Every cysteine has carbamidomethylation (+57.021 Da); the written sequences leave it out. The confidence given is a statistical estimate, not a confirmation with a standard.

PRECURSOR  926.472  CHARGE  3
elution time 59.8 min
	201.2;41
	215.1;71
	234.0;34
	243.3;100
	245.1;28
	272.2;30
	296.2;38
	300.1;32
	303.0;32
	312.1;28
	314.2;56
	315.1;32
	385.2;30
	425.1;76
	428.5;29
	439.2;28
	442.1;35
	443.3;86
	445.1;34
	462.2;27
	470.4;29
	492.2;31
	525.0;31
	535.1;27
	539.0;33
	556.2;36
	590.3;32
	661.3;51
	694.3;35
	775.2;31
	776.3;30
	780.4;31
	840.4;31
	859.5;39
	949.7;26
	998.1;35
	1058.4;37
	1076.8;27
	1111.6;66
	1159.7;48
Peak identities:
234.0	y2+
462.2	y4+
590.3	y6+
661.3	y7+
859.5	y8+
694.3	y13++
840.4	y15++
998.1	y18++
1111.6	y21++
243.3	b2+
314.2	b3+
443.3	b4+
556.2	b5+
425.1	b4-H2O+
215.1	a2+
Ranked matches: {"ELAEIAGVDAEEYGLNMLK(but)AGADLSK": 0.75, "something unlisted": 0.25}
Precursor neutral mass: 2776.394 Da

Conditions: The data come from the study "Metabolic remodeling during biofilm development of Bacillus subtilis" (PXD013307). Source organism: Bacillus subtilis subsp. subtilis NCIB 3610 = ATCC 6051 = DSM 10. The sample was digested using trypsin. MS2 fragmentation method: HCD. The fragment scans are low resolution (about ±0.5 m/z).